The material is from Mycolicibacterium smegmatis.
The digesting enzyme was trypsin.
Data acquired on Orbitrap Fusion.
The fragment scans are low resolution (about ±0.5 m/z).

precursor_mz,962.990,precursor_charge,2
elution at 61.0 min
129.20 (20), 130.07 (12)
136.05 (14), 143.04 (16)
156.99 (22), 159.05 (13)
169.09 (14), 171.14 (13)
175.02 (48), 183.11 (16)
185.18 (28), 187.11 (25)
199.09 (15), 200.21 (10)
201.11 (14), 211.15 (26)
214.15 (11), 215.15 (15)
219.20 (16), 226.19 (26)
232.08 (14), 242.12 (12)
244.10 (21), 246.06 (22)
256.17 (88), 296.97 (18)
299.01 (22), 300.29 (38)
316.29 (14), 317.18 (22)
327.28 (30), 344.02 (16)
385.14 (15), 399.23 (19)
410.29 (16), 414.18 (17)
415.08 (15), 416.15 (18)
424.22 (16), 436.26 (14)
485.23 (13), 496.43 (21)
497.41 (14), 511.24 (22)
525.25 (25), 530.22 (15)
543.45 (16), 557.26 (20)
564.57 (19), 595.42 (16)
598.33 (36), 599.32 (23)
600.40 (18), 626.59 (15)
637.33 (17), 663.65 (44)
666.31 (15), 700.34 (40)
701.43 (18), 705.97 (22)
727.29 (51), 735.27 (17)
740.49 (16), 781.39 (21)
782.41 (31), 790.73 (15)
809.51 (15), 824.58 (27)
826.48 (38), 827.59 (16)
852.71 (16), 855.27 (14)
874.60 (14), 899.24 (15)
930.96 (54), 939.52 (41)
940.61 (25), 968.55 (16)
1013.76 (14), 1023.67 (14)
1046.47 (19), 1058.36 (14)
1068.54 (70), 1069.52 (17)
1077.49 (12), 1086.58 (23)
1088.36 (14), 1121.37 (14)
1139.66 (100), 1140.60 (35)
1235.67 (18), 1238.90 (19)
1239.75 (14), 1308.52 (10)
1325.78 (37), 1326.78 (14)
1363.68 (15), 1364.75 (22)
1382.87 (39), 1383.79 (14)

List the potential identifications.
AALADTGSVAELVESGHAAR - 99%

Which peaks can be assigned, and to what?
m/z 143.04: b2
m/z 175.02: y1
m/z 246.06: y2
m/z 256.17: b3
m/z 317.18: y3
m/z 327.28: b4
m/z 414.18: a5
m/z 424.22: b5-H2O
m/z 436.26: y4-H2O
m/z 511.24: y5
m/z 525.25: b6-H2O
m/z 543.45: b6
m/z 598.33: y6
m/z 663.65: y13++
m/z 727.29: y7
m/z 826.48: y8
m/z 827.59: y8 isotope
m/z 939.52: y9
m/z 940.61: y9 isotope
m/z 968.55: b11-H2O
m/z 1068.54: y10
m/z 1069.52: y10 isotope
m/z 1139.66: y11
m/z 1140.60: y11 isotope
m/z 1325.78: y13
m/z 1326.78: y13 isotope
m/z 1364.75: y14-H2O
m/z 1382.87: y14
m/z 1383.79: y14 isotope

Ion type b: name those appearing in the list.
b2, b3, b4 and b6.

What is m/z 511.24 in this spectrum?
The m/z 511.24 peak is y5, meaning the last 5 residues (GHAAR), charge 1+.

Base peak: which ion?
The ion observed at m/z 1139.66 is y11. It represents the last 11 residues (AELVESGHAAR), charge 1+.